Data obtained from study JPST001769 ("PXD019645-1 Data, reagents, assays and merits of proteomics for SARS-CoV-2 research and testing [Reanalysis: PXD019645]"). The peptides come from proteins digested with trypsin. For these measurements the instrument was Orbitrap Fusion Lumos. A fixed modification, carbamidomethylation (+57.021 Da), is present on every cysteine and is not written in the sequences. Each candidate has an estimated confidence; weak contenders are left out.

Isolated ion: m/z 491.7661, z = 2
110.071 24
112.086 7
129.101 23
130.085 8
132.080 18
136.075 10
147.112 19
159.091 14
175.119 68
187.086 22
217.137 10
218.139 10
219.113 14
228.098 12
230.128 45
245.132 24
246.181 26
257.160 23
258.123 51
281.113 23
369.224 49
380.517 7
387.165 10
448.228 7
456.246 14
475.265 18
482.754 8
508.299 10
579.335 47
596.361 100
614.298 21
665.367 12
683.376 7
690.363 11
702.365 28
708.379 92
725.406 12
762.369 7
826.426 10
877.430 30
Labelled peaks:
596.361: y5
708.379: y6-NH3
175.119: y1
258.123: b2
369.224: y3
579.335: y5-NH3
230.128: a2
614.298: b5
159.091: W immonium
456.246: y7^2+
725.406: y6
508.299: y4-NH3
387.165: b3
482.754: parent-H2O^2+
112.086: R-NH3 immonium
Leading candidate: AWEARPPR
Confidence: strong, 95%
Mods: none; Formula: C44H67N15O11; Calculated monoisotopic mass: 981.5144 Da; Precursor error: +3.3 ppm; Matched intensity: 57%; Measured neutral mass: 981.518 Da